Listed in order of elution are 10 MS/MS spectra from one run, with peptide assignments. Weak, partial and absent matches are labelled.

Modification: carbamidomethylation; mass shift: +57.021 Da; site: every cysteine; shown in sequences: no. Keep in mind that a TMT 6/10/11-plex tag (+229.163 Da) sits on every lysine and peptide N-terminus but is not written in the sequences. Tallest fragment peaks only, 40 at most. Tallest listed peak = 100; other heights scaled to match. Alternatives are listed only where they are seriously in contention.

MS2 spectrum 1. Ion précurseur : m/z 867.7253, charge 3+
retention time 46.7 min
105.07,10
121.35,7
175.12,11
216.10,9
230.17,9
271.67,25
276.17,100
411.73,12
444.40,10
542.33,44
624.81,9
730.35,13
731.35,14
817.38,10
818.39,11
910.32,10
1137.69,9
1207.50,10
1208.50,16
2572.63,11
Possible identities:
* RSS[Phospho]PINSQSQTCESPNQDTR: 75%
* RS[Phospho]SPINSQSQTCESPNQDTR: 10%
Protein: Protein unc-80 homolog (Unc80, Q8BLN6); Organism: Mus musculus
Ion assignments for the first candidate:
175.12  y1
276.17  y2
730.35  y6
817.38  y7
1207.50  y10
542.33  b3-H3PO4
271.67  b3-H3PO4++
624.81  b9-H2O++
216.10  int. SQ
230.17  whole tag

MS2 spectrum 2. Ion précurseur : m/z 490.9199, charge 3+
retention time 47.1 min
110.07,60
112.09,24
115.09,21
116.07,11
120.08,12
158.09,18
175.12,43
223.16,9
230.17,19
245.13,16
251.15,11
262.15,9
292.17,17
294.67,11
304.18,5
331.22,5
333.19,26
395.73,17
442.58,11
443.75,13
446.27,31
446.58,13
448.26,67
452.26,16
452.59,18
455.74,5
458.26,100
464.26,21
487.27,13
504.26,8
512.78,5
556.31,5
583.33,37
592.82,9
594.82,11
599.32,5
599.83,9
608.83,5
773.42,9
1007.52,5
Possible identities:
* TSS[Phospho]FRHLASR: 65%
* TS[Phospho]SFRHLASR: 35%
Protein: RIKEN cDNA 2900026A02 gene (2900026A02Rik, A0A1D5RLN6); Organism: Mus musculus
Ion assignments for the first candidate:
175.12  y1
262.15  y2
333.19  y3
446.27  y4
583.33  y5
292.17  y5++
443.75  y7++
331.22  b1
158.09  y1-NH3
245.13  y2-NH3
487.27  b3-H3PO4
395.73  b5-H3PO4++
556.31  b8-H3PO4++
599.83  b9-H3PO4++
458.26  p-H3PO4+++
223.16  int. HL-CO
251.15  int. HL
304.18  int. FR
110.07  immonium H
112.09  immonium R-NH3
120.08  immonium F
230.17  whole tag

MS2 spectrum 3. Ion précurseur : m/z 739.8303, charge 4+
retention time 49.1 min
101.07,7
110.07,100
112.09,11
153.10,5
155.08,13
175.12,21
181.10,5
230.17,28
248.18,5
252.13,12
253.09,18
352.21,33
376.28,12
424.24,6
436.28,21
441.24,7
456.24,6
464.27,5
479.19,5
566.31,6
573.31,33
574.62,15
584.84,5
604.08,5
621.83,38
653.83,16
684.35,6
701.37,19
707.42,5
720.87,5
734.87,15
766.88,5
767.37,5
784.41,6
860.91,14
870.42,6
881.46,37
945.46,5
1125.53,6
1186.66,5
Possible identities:
* SFM[Oxidation]SGRPSQT[Phospho]PEHDEPM[Oxidation]QGGNLGR: 70%
* SFM[Oxidation]SGRPS[Phospho]QTPEHDEPM[Oxidation]QGGNLGR: 15%
Protein: Protein unc-80 homolog (Unc80, Q8BLN6); Organism: Mus musculus
Ion assignments for the first candidate:
175.12  y1
573.31  y6
701.37  y7
945.46  y9
464.27  b2
456.24  b6++
684.35  y7-NH3
784.41  y8-CH4SO
881.46  y9-CH4SO
1125.53  y11-CH4SO
653.83  b10-H3PO4++
766.88  b12-H3PO4++
436.28  a2
253.09  int. HD
479.19  int. PEHD
101.07  immonium Q
110.07  immonium H
112.09  immonium R-NH3
230.17  whole tag
767.37  b12-H3PO4++ iso1

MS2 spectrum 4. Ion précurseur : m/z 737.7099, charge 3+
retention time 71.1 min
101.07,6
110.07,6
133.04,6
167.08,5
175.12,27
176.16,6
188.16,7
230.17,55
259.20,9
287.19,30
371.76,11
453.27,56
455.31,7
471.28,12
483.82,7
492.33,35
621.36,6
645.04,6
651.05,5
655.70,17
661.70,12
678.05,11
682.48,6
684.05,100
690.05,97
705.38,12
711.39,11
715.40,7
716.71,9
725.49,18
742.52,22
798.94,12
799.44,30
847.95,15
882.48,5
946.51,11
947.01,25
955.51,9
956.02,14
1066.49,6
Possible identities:
* GPS[Phospho]PASCM[Oxidation]DQLPIKR: 55%
* GPSPAS[Phospho]CM[Oxidation]DQLPIKR: 35%
Protein: Synaptotagmin-11 (Syt11, Q9R0N3); Organism: Mus musculus
Ion assignments for the first candidate:
175.12  y1
742.52  y4
371.76  y4++
492.33  y6++
287.19  b1
725.49  y4-NH3
483.82  y6-NH3++
453.27  b3-H3PO4
621.36  b5-H3PO4
259.20  a1
101.07  immonium Q
133.04  immonium C(cam)
230.17  whole tag

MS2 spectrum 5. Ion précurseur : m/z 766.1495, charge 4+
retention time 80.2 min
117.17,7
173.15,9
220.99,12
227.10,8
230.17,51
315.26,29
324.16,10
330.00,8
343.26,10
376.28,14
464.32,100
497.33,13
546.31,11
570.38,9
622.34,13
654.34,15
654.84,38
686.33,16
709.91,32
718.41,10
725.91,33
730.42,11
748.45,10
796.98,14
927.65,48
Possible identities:
* IM[Oxidation]APPERDM[Oxidation]S[Phospho]PPEGDVAPPKK: 90%
Calculated mass: 3060.5634 Da; Intensity explained: 61%; Bond coverage: 5 of 20; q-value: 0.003; Protein: Capping protein inhibiting regulator of actin like (Cracdl, E9Q3M9); Organism: Mus musculus
Ion assignments:
376.28  y1
927.65  y4
464.32  y4++
748.45  y10++
796.98  y11++
343.26  b1
497.33  b3-CH4SO
686.33  b10-H3PO4++
315.26  a1
227.10  int. PE
324.16  int. PPE
230.17  whole tag

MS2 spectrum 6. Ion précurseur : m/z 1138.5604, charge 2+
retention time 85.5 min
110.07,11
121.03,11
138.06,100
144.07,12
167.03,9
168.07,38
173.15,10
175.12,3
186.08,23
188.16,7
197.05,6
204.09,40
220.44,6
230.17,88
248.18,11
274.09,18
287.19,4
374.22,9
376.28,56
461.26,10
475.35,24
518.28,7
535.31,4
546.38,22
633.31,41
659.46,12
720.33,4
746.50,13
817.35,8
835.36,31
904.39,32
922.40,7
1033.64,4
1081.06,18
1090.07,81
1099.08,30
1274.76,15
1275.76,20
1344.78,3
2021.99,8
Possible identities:
* GSSGDSDS[Phospho]PGSSSLSLAVK: 90%
* GSSGDSDSPGS[Phospho]SSLSLAVK: 5%
Calculated mass: 2275.0986 Da; Intensity explained: 47%; Bond coverage: 14 of 18; Protein: SH3 and PX domain-containing protein 2A (Sh3pxd2a, O89032); Organism: Mus musculus
Ion assignments for the first candidate:
376.28  y1
475.35  y2
546.38  y3
659.46  y4
746.50  y5
1033.64  y8
1274.76  y11
287.19  b1
374.22  b2
461.26  b3
518.28  b4
633.31  b5
720.33  b6
835.36  b7
817.35  b7-H2O
904.39  b8-H3PO4
230.17  whole tag
1275.76  y11 iso1

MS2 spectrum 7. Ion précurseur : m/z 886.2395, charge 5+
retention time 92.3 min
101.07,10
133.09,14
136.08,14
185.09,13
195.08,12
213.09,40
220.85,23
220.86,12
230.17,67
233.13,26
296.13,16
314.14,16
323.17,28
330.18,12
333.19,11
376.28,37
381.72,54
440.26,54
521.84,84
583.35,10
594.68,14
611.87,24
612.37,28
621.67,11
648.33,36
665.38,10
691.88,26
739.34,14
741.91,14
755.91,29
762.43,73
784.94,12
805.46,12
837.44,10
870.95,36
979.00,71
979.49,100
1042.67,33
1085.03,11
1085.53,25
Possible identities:
* TYKGGSLGCQTETDPDTQSPPYM[Oxidation]GATS[Phospho]PPKDK: 30%
* TYKGGSLGCQTETDPDTQS[Phospho]PPYM[Oxidation]GATSPPKDK: 25%
* TYKGGSLGCQTETDPDTQSPPY[Phospho]M[Oxidation]GATSPPKDK: 25%
Ion assignments for the first candidate:
376.28  y1
1042.67  y5
521.84  y5++
648.33  y13+++
583.35  b7++
611.87  b8++
691.88  b9++
755.91  b10++
870.95  b12++
979.00  b14++
1085.03  b16++
296.13  int. TDP-H2O
314.14  int. TDP
101.07  immonium Q
136.08  immonium Y
230.17  whole tag
612.37  b8++ iso1
979.49  b14++ iso1
1085.53  b16++ iso1

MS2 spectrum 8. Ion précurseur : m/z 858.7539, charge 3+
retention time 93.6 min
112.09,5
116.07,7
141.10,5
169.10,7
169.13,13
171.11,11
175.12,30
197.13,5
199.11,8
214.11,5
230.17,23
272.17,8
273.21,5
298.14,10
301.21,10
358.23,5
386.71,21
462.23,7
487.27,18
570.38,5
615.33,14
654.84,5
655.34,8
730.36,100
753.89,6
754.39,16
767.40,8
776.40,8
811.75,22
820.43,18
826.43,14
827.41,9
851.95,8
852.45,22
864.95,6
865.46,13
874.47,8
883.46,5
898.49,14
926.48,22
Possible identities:
* AGEQDPVPTPAELTS[Phospho]PGRASER: 65%
* AGEQDPVPT[Phospho]PAELTSPGRASER: 15%
* AGEQDPVPTPAELT[Phospho]SPGRASER: 5%
Protein: Sorbin and SH3 domain-containing protein 1 (Sorbs1, Q62417); Organism: Mus musculus
Ion assignments for the first candidate:
175.12  y1
462.23  y4
386.71  y7++
301.21  b1
358.23  b2
487.27  b3
615.33  b4
730.36  b5
827.41  b6
926.48  b7
273.21  a1
898.49  a7
141.10  int. PA-CO
169.10  int. PA
169.13  int. PV-CO
171.11  int. PT-CO
197.13  int. PV
199.11  int. PT
298.14  int. PAE
112.09  immonium R-NH3
230.17  whole tag

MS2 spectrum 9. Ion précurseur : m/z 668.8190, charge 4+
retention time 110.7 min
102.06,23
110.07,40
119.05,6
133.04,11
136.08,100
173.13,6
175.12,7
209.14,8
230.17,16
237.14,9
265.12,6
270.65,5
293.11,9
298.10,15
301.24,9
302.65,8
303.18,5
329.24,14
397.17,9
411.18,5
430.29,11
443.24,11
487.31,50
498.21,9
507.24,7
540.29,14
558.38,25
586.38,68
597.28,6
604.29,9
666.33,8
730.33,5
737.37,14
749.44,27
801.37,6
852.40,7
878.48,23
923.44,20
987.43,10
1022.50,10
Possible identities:
* VTGVYELSLCHVADAGS[Phospho]PGM[Oxidation]QR: 99%
Calculated mass: 2671.2338 Da; Intensity explained: 88%; Bond coverage: 10 of 21; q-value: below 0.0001; Protein: Kinesin-like protein KIF1A (Kif1a, P33173); Organism: Mus musculus
Ion assignments:
175.12  y1
303.18  y2
507.24  y4
604.29  y5
302.65  y5++
329.24  b1
430.29  b2
487.31  b3
586.38  b4
749.44  b5
878.48  b6
443.24  y4-CH4SO
540.29  y5-CH4SO
270.65  y5-CH4SO++
730.33  y7-H3PO4
801.37  y8-H3PO4
987.43  y10-H3PO4
301.24  a1
558.38  a4
209.14  int. HV-CO
237.14  int. HV
265.12  int. YE-CO
293.11  int. YE
298.10  int. CH
397.17  int. CHV
411.18  int. LCH
498.21  int. SLCH
102.06  immonium E
110.07  immonium H
133.04  immonium C(cam)
136.08  immonium Y
230.17  whole tag

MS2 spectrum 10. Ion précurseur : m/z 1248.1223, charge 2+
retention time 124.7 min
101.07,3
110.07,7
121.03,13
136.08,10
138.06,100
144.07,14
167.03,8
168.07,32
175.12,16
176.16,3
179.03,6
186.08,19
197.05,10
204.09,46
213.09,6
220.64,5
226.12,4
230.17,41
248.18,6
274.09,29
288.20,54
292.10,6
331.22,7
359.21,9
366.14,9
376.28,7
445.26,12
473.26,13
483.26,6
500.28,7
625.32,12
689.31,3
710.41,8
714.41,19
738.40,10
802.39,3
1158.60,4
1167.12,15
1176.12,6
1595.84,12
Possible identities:
* ENM[Oxidation]S[Phospho]LPSNLQLNDLTPDLR: 90%
Calculated mass: 2494.1978 Da; Intensity explained: 34%; Bond coverage: 7 of 18; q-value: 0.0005; Protein: Transmembrane protein 25 (Tmem25, Q9DCF1); Organism: Mus musculus
Ion assignments:
175.12  y1
288.20  y2
500.28  y4
714.41  y6
1595.84  y14
359.21  b1
473.26  b2
483.26  y4-NH3
689.31  b4-H3PO4
802.39  b5-H3PO4
331.22  a1
445.26  a2
101.07  immonium Q
230.17  whole tag

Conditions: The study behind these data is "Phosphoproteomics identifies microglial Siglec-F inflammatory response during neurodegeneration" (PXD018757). The sample was obtained from Mus musculus. Phosphoproteomics of mouse models of neurodegeneration (CK-p25, 5XFAD, Tau P301S) in hippocampus and cortex, compared with wild-type or control mice. TMT-multiplexed peptides were enriched for phosphotyrosine, MAPK/CDK substrate motifs or global phosphopeptides. Recorded for this sample: method: TMT labelled, phosphopeptide enrichment, LC-MS/MS. Peptides were produced with trypsin as the protease. Fragmentation was done with HCD.